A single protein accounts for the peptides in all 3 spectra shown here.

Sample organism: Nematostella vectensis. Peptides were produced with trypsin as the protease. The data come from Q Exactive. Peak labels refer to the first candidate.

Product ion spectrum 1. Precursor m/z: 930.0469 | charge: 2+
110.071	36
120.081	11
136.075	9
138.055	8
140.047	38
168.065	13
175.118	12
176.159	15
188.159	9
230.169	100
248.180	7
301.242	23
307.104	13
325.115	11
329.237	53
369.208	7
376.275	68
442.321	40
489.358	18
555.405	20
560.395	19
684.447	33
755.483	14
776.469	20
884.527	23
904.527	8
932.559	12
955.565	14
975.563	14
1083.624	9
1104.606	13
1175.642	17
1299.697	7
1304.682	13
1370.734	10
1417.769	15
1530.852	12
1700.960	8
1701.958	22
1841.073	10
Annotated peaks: y1 (376.275), y2 (489.358), y3 (560.395), y5 (776.469), y6 (904.527), y7 (975.563), y8 (1104.606), y9 (1175.642), y10 (1304.682), y11 (1417.769), y12 (1530.852), b1 (329.237), b2 (442.321), b3 (555.405), b4 (684.447), b5 (755.483), b6 (884.527), b7 (955.565), b8 (1083.624), b10 (1299.697), b11 (1370.734), a1 (301.242), tag ion (230.169)
Ranked matches:
1. [+229.1629]-VILEAEAQSEAIK[+229.1629] (confidence 99%)

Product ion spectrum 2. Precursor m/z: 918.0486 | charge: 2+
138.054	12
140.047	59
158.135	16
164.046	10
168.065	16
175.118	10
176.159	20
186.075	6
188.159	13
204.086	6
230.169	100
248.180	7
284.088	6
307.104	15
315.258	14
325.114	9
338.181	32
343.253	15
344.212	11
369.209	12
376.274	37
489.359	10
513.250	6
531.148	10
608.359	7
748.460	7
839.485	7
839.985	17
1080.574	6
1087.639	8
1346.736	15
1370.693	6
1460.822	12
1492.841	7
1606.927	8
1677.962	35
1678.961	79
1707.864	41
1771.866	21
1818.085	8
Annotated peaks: y1 (376.274), y2 (489.359), y4 (748.460), y8 (1492.841), b1 (343.253), b5 (1087.639), b7 (1346.736), a1 (315.258), tag ion (230.169)
Ranked matches:
1. [+229.1629]-IK[+229.1629]EEEMQIK[+229.1629] (confidence 99%)

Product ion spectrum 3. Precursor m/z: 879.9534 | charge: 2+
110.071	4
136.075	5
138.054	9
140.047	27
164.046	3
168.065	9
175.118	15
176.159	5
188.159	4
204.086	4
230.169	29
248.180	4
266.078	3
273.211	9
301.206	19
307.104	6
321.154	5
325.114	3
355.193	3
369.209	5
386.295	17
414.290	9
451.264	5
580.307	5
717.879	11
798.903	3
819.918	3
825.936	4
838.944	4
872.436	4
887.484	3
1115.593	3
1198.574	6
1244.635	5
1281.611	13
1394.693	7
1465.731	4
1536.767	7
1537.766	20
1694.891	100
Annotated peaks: y1 (175.118), y3 (451.264), y4 (580.307), y10 (1198.574), b1 (301.206), b2 (414.290), y2-NH3 (321.154), y11-CH4SO (1281.611), y12-CH4SO (1394.693), b7-CH4SO (887.484), b9-CH4SO (1115.593), b10-CH4SO (1244.635), a1 (273.211), a2 (386.295), imm. Y (136.075), tag ion (230.169)
Ranked matches:
1. [+229.1629]-AIM[+15.9949]GTMTVEEIYR (confidence 98%)

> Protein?
Band 7 domain-containing protein (NEMVEDRAFT_v1g160746, A7RMZ4).

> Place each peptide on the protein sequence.
AIMGTMTVEEIYR (112-124), IKEEEMQIK (251-259), VILEAEAQSEAIK (307-319).

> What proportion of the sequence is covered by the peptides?
35 of 428 residues covered (8%).